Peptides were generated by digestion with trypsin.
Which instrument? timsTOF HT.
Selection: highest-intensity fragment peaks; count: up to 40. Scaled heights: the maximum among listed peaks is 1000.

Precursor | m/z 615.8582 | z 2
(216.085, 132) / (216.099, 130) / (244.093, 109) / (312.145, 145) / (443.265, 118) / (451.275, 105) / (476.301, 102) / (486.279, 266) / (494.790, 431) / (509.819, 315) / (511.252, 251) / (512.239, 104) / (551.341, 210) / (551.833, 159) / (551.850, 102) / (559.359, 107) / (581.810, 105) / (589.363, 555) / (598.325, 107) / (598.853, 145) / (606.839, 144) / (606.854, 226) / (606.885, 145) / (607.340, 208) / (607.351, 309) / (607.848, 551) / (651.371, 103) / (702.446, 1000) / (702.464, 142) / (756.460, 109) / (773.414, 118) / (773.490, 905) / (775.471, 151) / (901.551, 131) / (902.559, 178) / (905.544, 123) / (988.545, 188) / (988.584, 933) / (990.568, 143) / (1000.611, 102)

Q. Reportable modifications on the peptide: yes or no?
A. The answer is no.

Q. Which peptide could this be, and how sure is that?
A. ELSQAILNSKK
Match probability: 0.99

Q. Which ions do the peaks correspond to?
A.
  216.10 int SQ
  451.28 y8^2
  486.28 y9-NH3^2
  494.79 y9^2
  511.25 b5-H2O
  512.24 b5-NH3
  551.34 y10^2
  589.36 y5
  606.85 precursor-H2O^2
  607.34 precursor-NH3^2
  607.35 precursor-H2O^2 isotope
  702.45 y6
  756.46 y7-NH3
  773.49 y7
  901.55 y8
  988.58 y9

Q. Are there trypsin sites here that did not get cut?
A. Cleavage was missed after K10, for a total of 1.